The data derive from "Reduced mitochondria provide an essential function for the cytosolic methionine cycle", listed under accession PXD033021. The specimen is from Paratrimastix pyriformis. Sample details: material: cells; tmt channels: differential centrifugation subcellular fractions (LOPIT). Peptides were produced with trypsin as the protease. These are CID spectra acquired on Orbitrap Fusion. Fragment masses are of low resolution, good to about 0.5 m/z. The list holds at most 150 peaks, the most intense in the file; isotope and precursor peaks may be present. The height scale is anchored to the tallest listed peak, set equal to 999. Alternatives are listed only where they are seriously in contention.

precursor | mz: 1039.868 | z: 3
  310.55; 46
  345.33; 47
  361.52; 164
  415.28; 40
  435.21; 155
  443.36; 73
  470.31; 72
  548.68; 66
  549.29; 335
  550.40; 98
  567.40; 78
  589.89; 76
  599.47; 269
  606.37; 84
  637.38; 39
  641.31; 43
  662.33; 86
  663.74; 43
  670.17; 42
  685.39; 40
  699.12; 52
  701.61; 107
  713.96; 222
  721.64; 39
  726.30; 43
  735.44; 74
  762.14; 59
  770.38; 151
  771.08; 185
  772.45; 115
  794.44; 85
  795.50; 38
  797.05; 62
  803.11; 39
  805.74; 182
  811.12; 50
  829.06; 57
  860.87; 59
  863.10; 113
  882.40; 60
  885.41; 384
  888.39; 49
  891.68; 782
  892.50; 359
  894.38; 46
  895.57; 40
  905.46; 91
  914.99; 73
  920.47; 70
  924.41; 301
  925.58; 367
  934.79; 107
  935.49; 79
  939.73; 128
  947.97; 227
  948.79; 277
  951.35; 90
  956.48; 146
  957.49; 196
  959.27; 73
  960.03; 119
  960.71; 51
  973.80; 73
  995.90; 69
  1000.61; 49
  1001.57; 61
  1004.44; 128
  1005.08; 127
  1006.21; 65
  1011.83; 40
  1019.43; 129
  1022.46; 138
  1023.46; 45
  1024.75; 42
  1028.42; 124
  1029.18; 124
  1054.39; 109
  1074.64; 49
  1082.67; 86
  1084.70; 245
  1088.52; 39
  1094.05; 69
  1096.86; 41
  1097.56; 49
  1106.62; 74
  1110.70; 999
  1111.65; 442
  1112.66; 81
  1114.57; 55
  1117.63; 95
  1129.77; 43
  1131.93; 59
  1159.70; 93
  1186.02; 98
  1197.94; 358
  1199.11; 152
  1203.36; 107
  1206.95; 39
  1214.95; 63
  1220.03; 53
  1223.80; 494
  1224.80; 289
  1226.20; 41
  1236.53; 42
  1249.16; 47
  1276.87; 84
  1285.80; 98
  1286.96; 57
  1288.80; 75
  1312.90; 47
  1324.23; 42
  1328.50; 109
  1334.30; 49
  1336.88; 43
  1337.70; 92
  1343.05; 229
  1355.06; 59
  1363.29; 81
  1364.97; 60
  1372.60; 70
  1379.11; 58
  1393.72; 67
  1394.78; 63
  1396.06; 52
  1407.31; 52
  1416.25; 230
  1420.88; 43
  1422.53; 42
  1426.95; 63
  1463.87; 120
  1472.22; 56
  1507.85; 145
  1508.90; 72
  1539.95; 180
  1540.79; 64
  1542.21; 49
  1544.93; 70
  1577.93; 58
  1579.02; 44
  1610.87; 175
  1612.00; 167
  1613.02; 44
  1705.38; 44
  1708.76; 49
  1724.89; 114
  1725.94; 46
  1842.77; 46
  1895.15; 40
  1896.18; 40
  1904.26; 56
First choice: [TMT6plex]-MPENALAQINDLANGILGEDM[Oxidation]INFLR
ID confidence: 99%
PTMs: a TMT 6/10/11-plex tag on the N-terminus and oxidation on M21; Monoisotopic mass: 3116.5837 Da; Share of listed intensity explained: 43%; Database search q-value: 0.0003
Peak identities: 361.52: b1, 435.21: y3, 549.29: y4, 550.40: y4+i, 662.33: y5, 701.61: b4, 772.45: b5, 863.10: b14^2, 885.41: b6, 891.68: b15^2, 924.41: y7, 947.97: b16^2, 956.48: b7, 1084.70: b8, 1110.70: y9, 1111.65: y9+i, 1197.94: b9, 1199.11: b9+i, 1223.80: y10, 1224.80: y10+i, 1336.88: y11, 1393.72: y12, 1394.78: y12+i, 1426.95: b11, 1507.85: y13, 1508.90: y13+i, 1539.95: b12, 1540.79: b12+i, 1610.87: b13, 1612.00: b13+i, 1724.89: b14, 1725.94: b14+i, 1895.15: b16, 1896.18: b16+i